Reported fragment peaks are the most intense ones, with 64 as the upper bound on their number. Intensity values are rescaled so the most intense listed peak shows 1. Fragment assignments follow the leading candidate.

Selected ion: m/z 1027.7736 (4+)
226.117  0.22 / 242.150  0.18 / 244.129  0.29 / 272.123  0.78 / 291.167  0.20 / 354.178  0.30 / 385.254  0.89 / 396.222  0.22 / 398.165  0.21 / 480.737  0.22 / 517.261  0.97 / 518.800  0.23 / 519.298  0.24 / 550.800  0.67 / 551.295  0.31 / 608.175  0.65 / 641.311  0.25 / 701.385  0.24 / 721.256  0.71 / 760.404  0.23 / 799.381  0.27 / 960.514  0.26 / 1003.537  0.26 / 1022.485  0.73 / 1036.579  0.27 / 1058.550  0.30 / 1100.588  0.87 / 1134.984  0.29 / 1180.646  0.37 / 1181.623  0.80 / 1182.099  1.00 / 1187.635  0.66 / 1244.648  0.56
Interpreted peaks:
| m/z | ion |
|---|---|
| 385.25 | y3 +PLR |
| 1003.54 | y8 |
| 1100.59 | y9 +P |
| 550.80 | y9(2+) |
| 1187.64 | y10 +S |
| 1244.65 | y11 +G |
| 272.12 | b3 +DGV |
| 518.80 | y9-64(2+) |
| 1180.65 | y11-64 |
| 244.13 | a3 |
| 354.18 | PQQ internal |
| 396.22 | PANL internal |
| 398.17 | NDPA internal |
| 519.30 | y9-64(2+) 13C |
Match: DGVIQQFGTPQQIYNDPANLFVASFIGSPPM[Oxidation]NFIPLR (prob. 60%)

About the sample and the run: The sample material stems from Pseudomonas aeruginosa PAO1. The sample: material: cells; medium: M9 minimal medium; time: 16 h (mid-log phase). Digested with trypsin. The instrument was Q Exactive.